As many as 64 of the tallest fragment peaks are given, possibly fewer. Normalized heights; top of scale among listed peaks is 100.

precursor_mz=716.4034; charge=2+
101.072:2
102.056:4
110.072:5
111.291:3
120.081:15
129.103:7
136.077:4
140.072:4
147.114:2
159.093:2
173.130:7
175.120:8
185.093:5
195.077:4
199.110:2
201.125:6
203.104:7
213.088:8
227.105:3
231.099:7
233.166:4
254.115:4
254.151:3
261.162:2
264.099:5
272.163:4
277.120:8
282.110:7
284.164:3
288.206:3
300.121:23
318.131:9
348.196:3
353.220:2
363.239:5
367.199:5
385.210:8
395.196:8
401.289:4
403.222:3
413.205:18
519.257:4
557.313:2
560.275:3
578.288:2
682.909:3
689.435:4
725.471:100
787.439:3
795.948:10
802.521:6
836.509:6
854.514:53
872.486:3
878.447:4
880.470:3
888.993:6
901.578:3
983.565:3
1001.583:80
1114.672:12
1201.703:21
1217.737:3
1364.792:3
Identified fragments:
mz,ion
175.12,y(1)
288.21,y(2)
401.29,y(3)
725.47,y(6)
363.24,y(6)^2
854.51,y(7)
1001.58,y(8)
1114.67,y(9)
1201.70,y(10)
231.10,b(2)
318.13,b(3)
578.29,b(5)
836.51,y(7)-18
983.57,y(8)-18
213.09,b(2)-18
300.12,b(3)-18
413.21,b(4)-18
560.28,b(5)-18
102.06,a(1)
203.10,a(2)
173.13,internal-SL-28
199.11,internal-EP-28
201.13,internal-SL
227.11,internal-EP
233.17,internal-LF-28
261.16,internal-LF
277.12,internal-FE
348.20,internal-SLF
120.08,Imm-F
ID: ETSLFEPNLLLR [0.99]
Modifications: none
Formula: C65H106N16O20
Precursor error: +10.7 ppm
Intensity explained: 75%
Protein match: Conserved domain protein (DEACI_1079, A0A8S0XAX0)
Protein positions: 157-168
Organism: Acididesulfobacillus acetoxydans
Stretches of unproven order: E1-T2, P7-L9
Looks chimeric with: LGTVWPEFTNTVLATKLTR (3+, m/z 716.40): b(3) 272.16, b(5) 557.31, y(6) 689.44, y(7) 802.52, y(12) 1364.79

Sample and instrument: Sample origin: Acididesulfobacillus acetoxydans. Sample conditions: strain: DSM 29876; material: cells; medium: anoxic basal medium with glycerol and yeast extract; time: mid-exponential phase; treatment: nitrate as electron acceptor (20 mM nitrate). The sample was digested using trypsin. Setup: Orbitrap Exploris 480, HCD.